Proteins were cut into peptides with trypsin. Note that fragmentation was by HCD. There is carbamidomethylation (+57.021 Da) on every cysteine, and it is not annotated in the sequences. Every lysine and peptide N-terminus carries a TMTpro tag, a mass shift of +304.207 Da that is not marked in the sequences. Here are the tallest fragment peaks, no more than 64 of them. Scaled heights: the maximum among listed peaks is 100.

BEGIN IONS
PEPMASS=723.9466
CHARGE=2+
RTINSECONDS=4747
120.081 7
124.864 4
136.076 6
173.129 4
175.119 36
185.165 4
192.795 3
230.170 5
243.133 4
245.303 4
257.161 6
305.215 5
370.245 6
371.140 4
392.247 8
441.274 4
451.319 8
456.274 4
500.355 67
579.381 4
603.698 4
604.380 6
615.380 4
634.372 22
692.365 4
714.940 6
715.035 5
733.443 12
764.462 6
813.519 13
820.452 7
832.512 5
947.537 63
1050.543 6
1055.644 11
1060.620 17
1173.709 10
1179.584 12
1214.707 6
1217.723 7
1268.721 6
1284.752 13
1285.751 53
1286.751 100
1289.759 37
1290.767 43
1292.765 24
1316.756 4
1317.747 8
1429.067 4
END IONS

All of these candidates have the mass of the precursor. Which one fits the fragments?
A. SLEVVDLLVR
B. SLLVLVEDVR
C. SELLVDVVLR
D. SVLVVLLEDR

Best fit: A
The b and y ion matches total 12 for A, 4 for B, 6 for C and 3 for D.

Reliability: 0.99
Peaks accounted for: 175.119 = y1 | 243.133 = int LE | 257.161 = y2-NH3 | 305.215 = intact tag | 370.245 = y3-NH3 | 392.247 = b1 | 441.274 = int LEVV | 500.355 = y4 | 615.380 = y5 | 634.372 = b3 | 714.940 = precursor-H2O^2+ | 733.443 = b4 | 813.519 = y7 | 832.512 = b5 | 947.537 = b6 | 1055.644 = y9 | 1060.620 = b7 | 1173.709 = b8